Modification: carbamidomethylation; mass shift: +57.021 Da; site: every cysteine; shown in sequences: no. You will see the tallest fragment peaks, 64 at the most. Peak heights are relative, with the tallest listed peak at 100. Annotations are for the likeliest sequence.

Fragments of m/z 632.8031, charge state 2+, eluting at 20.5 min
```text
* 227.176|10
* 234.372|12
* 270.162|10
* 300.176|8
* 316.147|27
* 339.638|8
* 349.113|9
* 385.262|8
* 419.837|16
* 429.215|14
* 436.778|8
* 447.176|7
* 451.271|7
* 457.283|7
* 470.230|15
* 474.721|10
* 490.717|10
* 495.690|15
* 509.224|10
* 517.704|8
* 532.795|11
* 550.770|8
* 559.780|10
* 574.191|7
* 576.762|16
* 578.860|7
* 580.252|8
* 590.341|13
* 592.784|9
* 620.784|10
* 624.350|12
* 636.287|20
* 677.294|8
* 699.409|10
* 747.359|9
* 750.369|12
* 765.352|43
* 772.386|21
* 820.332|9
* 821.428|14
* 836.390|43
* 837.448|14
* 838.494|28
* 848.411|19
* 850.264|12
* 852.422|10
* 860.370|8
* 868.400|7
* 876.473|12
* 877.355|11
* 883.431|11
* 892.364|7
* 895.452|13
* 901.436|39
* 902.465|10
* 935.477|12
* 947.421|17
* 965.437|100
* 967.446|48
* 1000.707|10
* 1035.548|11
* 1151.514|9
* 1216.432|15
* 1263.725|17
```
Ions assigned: 300.176 b2; 429.215 b3; 457.283 y4-CH4SO; 765.352 y6; 772.386 y7-CH4SO; 836.390 y7; 901.436 y8-CH4SO; 947.421 y8-H2O; 965.437 y8; 1151.514 y9
Best candidate: LWEAEDM(ox)VQK (0.90)
Modifications: oxidation on M7 | Elemental formula: C55H85N13O19S | Mass error: +8.8 ppm | Matched intensity: 31% | Bonds covered: 4 of 9 | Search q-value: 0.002 | From protein: Mitotic spindle assembly checkpoint protein MAD1 (Mad1l1, Q9WTX8) | Species: Mus musculus

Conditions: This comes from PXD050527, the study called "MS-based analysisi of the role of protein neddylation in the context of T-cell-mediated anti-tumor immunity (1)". Biological source: Mus musculus. The study asks how protein neddylation (NEDD8 conjugation, dependent on NAE1) shapes CD8+ T-cell anti-tumor function. Proteomes of activated NAE1-knockout CD8+ T cells and of CD8+ T cells treated with the neddylation inhibitor MLN4924 were compared with controls, and NEDD8 interactors were examined. Sample conditions: extract: SDS-PAGE lane, in-gel tryptic digest. Enzyme used for proteolysis: trypsin. The experiment used timsTOF Pro as its mass spectrometer.